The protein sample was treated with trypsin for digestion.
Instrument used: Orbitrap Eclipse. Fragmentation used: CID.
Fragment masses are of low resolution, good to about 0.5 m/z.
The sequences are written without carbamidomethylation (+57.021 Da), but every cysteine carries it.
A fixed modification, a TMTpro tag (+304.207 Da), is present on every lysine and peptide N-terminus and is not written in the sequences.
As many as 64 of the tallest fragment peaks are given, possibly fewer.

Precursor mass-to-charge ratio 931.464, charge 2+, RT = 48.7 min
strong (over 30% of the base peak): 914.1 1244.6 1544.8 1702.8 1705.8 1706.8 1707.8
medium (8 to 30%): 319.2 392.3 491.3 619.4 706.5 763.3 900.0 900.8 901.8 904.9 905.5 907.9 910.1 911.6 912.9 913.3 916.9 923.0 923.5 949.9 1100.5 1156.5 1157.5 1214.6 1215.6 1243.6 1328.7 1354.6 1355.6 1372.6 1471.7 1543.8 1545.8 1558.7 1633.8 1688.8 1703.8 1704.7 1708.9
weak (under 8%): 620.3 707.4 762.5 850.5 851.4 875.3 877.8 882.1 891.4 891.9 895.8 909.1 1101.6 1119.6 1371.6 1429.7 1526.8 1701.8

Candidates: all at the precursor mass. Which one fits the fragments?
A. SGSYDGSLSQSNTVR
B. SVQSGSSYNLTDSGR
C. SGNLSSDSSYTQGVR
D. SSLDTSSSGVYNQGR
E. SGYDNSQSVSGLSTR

Choose B, SVQSGSSYNLTDSGR. The b and y ions that match come to 3 for A, 14 for B, 4 for C, 3 for D and 3 for E.

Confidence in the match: almost certain, 99%
Peak annotations: 319.2 y3; 392.3 b1; 491.3 b2; 619.4 b3; 620.3 b3 13C; 706.5 b4; 762.5 y7; 763.3 b5; 850.5 b6; 1100.5 b8; 1101.6 b8 13C; 1156.5 y11; 1214.6 b9; 1243.6 y12; 1354.6 y13-NH3; 1371.6 y13; 1526.8 b12-NH3; 1543.8 b12